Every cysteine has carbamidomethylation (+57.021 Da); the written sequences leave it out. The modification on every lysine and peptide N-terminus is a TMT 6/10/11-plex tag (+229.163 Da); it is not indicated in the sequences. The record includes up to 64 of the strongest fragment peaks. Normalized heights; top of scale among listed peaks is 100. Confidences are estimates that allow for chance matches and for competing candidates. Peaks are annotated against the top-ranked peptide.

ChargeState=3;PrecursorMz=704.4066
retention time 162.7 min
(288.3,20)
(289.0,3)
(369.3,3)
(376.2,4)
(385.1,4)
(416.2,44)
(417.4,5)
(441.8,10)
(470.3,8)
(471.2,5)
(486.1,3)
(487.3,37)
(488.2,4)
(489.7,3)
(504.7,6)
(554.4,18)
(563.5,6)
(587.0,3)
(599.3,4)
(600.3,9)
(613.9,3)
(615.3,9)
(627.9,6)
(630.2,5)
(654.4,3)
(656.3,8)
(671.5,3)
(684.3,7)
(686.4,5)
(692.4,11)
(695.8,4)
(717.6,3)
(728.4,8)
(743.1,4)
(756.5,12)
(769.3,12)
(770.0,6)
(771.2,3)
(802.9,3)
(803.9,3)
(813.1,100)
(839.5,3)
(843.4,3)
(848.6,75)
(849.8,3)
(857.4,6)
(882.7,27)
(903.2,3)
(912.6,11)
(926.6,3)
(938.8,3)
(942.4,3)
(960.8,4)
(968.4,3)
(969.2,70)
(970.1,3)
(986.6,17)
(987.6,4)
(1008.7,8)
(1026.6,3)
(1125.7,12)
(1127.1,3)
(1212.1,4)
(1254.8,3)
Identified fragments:
  288.3 y2
  416.2 y3
  487.3 y4
  600.3 y5
  857.4 y7
  986.6 y8
  587.0 y10++
  615.3 y11++
  599.3 b3
  656.3 b4
  769.3 b5
  882.7 b6
  441.8 b6++
  1026.6 b8
  1125.7 b9
  563.5 b9++
  1254.8 b10
  627.9 b10++
  692.4 b11++
  756.5 b12++
  813.1 b13++
  848.6 b14++
  912.6 b15++
  969.2 b16++
  554.4 b9-H2O++
  417.4 y3 13C
  488.2 y4 13C
  987.6 y8 13C
Potential peptides: {"QIQGLIGSVEEQLAQLR": 0.99}
Bond coverage: 14 of 16; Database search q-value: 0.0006; Observed mass: 2110.198 Da; Specificity: one end was not made by the enzyme

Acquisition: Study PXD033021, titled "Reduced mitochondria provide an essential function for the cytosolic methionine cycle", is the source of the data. The sample originates from Paratrimastix pyriformis. Conditions of this sample: material: cells; tmt channels: differential centrifugation subcellular fractions (LOPIT). Protease: trypsin. Acquisition: CID on Orbitrap Fusion. MS2 resolution: low (0.5 m/z tolerance).